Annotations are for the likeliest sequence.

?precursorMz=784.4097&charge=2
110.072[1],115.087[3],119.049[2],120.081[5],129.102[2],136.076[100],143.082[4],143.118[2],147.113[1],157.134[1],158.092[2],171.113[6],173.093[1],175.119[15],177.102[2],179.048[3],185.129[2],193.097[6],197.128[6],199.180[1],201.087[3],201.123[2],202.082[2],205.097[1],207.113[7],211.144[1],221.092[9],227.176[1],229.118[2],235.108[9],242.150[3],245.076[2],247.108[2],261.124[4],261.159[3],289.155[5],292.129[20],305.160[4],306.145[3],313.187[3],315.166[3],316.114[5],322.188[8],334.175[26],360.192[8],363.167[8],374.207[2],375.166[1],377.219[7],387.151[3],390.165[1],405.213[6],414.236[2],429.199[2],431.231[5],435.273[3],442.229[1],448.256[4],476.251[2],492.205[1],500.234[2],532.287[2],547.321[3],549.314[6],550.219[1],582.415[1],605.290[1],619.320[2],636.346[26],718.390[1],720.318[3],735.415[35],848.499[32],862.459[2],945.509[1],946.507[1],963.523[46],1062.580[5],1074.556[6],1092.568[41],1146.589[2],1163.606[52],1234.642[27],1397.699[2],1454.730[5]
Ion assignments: {"AA-CO internal": 115.087, "immonium F": 120.081, "immonium Y": 136.076, "AA internal": 143.082, "a2": 143.118, "y1-NH3": 158.092, "b2": 171.113, "AE-CO internal": 173.093, "y1": 175.119, "GY-CO internal": 193.097, "AE internal": 201.087, "DI-CO internal": 201.123, "SN internal": 202.082, "YA-CO internal": 207.113, "GY internal": 221.092, "DI internal": 229.118, "YA internal": 235.108, "ED internal": 245.076, "IF internal": 261.159, "GYA internal": 292.129, "y2-NH3": 305.160, "YAA internal": 306.145, "SNI internal": 315.166, "AED internal": 316.114, "y2": 322.188, "b3": 334.175, "GYAA internal": 363.167, "a4": 377.219, "AAED internal": 387.151, "b4": 405.213, "IVSN internal": 414.236, "AEDI internal": 429.199, "y3": 435.273, "a5": 448.256, "b5": 476.251, "y4-NH3": 532.287, "y4": 549.314, "b6": 605.290, "y5-NH3": 619.320, "y5": 636.346, "y6-NH3": 718.390, "b7": 720.318, "y6": 735.415, "y7": 848.499, "y8-H2O": 945.509, "y8-NH3": 946.507, "y8": 963.523, "y9-H2O": 1074.556, "y9": 1092.568, "y10-NH3": 1146.589, "y10": 1163.606, "y11": 1234.642, "y12": 1397.699, "y13": 1454.730}
Sequence: LGYAAEDIVSNIFR
Assignment confidence: firm, 99%
Modified residues: none
Formula: C71H110N18O22
Theoretical neutral mass: 1566.8042 Da
Precursor error: +0.4 ppm
Bonds covered: 13 of 13
Order not fixed by the main ion series: none

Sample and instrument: The study's record names Spodoptera frugiperda and Trichoplusia ni. Experimental condition: strain: Sf21; material: cells; extract: tryptic peptides, high pH reversed-phase prefractionated; method: MaxQuant Andromeda peak list, HCD FTMS. Digestion protease: trypsin. Fragment peaks have been charge-reduced to 1+ wherever their charge could be determined.